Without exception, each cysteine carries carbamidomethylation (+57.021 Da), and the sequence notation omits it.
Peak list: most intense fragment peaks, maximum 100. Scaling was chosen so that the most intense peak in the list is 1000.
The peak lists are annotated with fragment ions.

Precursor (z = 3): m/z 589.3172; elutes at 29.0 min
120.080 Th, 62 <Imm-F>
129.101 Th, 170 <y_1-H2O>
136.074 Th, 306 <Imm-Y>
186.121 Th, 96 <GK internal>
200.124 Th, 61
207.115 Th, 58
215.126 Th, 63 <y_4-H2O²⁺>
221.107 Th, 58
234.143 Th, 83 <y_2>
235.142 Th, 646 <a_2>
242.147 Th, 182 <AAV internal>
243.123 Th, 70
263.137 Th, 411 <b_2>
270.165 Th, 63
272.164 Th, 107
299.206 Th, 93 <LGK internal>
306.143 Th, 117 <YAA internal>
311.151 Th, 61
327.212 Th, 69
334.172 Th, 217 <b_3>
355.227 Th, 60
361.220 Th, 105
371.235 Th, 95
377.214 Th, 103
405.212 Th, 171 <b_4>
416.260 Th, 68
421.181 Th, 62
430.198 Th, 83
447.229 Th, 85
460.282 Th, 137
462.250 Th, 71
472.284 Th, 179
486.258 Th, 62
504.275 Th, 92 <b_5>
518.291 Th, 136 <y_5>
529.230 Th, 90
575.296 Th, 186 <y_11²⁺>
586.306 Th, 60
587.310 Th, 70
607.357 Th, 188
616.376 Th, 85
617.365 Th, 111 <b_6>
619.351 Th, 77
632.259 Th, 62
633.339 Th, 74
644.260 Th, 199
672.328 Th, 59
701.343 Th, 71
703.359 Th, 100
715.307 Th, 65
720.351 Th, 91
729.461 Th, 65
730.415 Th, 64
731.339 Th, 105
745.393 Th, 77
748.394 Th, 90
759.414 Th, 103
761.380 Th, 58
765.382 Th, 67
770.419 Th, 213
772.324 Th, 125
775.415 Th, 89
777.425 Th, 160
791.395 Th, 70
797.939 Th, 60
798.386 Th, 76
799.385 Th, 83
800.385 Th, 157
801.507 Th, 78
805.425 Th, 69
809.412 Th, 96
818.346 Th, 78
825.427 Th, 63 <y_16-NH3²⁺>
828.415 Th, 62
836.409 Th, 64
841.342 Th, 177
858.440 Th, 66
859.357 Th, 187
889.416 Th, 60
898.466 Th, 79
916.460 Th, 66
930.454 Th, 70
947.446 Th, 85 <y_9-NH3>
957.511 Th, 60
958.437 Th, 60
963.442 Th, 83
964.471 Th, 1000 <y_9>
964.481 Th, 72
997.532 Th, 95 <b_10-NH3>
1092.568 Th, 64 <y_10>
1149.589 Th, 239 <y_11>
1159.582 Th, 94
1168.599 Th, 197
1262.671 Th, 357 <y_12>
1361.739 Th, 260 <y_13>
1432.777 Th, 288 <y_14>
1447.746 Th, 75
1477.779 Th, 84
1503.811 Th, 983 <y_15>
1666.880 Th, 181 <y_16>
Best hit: VYAAVLGKPDSFANVSK
ID confidence: firm
Formula: C81H128N20O24
Error: -6.4 ppm
Intensity explained: 51%
Backbone bonds with an ion: 10 of 16
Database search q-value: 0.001
Neutral mass: 1764.930 Da
Order not fixed by the main ion series: P9-F12, A13-V15, S16-K17

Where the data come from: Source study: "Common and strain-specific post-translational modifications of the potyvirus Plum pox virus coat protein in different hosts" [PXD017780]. Recorded for this sample: material: purified virions; extract: phosphopeptide enrichment (IMAC). Proteolytic enzyme: trypsin. Tandem mass spectra were obtained on TripleTOF 5600.